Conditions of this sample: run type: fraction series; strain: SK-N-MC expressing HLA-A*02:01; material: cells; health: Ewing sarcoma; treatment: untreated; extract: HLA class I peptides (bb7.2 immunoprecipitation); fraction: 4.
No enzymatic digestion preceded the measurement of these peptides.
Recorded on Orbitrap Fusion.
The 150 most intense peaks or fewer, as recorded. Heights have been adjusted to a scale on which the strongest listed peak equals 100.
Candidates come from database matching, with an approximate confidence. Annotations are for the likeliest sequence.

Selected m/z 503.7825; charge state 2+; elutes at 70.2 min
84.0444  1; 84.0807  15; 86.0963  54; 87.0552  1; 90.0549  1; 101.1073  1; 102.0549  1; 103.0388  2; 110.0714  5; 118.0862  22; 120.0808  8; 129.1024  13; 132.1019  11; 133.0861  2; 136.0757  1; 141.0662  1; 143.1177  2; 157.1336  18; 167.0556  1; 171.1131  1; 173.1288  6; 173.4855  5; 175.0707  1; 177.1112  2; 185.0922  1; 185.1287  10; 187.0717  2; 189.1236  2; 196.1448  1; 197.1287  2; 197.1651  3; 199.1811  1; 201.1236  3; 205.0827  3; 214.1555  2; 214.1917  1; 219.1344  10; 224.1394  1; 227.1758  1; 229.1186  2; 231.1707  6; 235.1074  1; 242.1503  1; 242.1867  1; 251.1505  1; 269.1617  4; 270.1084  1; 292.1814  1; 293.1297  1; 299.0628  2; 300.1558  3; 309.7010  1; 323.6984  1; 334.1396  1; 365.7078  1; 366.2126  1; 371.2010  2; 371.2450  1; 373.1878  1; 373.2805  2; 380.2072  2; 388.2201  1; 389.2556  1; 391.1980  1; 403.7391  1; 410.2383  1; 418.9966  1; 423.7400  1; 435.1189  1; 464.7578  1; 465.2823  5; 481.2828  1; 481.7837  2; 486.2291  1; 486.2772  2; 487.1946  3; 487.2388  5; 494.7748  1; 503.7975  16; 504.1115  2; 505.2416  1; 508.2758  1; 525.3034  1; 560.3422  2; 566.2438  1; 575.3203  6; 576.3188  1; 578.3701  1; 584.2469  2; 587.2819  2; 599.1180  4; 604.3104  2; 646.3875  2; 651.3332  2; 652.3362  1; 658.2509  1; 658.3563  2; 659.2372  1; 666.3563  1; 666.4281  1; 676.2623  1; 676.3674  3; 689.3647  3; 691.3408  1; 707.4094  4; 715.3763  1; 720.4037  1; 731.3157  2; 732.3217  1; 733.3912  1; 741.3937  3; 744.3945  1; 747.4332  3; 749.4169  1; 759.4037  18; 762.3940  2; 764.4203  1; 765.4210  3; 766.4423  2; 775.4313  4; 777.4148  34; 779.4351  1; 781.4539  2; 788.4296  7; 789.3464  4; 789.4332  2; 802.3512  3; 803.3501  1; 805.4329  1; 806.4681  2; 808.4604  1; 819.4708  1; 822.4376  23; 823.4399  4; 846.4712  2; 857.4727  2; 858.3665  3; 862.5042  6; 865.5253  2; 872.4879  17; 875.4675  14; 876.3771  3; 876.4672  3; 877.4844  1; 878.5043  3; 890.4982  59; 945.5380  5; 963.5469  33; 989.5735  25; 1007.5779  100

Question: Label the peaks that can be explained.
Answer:
132.1019: y(1) +I
219.1344: y(2) +S
560.3422: y(5) +KNV
707.4094: y(6) +F
822.4376: y(7) +D
185.1287: b(2) +AL
300.1558: b(3) +D
575.3203: b(5) +FK
689.3647: b(6) +N
788.4296: b(7) +V
875.4675: b(8) +S
201.1236: y(2)-H2O
157.1336: a(2)
494.7748: precursor-H2O^2+
391.1980: int DFK
505.2416: int DFKN
84.0807: imm. K-NH3
86.0963: imm. L/I
87.0552: imm. N
101.1073: imm. K
120.0808: imm. F
576.3188: b(5) 13C
789.4332: b(7) 13C
823.4399: y(7) 13C
876.4672: b(8) 13C

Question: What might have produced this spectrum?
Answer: ALDFKNVSI
Assignment confidence: almost certain, 99%
Probably co-isolated: KLFGETTLV (2+, m/z 504.29): y(1) 118.0862, y(2) 231.1707, b(2) 242.1867, b(3) 389.2556, b(6) 676.3674, b(7) 777.4148, b(8) 890.4982